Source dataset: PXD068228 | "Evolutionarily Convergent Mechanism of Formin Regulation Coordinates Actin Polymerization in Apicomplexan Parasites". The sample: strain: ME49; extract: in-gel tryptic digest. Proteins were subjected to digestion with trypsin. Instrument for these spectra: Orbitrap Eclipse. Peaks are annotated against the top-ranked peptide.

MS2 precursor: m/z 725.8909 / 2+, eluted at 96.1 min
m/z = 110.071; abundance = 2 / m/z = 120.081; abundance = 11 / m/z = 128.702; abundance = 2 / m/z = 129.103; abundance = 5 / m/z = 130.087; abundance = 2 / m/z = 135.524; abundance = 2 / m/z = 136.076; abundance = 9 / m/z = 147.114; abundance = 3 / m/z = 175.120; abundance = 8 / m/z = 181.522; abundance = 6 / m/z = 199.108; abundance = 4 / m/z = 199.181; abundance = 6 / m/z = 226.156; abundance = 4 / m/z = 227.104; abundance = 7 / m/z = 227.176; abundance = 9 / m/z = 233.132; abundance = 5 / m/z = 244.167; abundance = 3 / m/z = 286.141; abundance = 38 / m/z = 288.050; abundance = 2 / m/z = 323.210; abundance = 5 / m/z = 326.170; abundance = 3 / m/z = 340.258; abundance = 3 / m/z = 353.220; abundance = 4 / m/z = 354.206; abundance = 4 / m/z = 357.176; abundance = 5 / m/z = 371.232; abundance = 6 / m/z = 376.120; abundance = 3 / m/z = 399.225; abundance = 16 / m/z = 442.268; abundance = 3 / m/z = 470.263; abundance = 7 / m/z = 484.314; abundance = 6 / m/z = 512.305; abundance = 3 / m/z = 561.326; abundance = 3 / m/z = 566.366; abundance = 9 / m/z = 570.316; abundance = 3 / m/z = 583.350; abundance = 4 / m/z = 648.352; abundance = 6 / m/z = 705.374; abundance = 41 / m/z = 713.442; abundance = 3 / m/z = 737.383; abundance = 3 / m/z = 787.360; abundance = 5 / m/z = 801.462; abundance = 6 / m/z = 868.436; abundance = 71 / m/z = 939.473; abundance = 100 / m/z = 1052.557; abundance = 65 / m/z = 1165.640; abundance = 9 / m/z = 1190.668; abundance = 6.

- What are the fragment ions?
  175.120  y1 +R
648.352  y5
705.374  y6 +G
868.436  y7 +Y
939.473  y8 +A
1052.557  y9 +L
1165.640  y10 +L
286.141  b3 +GDL
399.225  b4 +L
512.305  b5 +L
583.350  b6 +A
371.232  a4
484.314  a5
199.181  internal LL-CO
227.176  internal LL
340.258  internal LLL
136.076  imm(Y)

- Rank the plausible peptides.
  GDLLLAYGSC(+57.02)LLR (confidence 99%)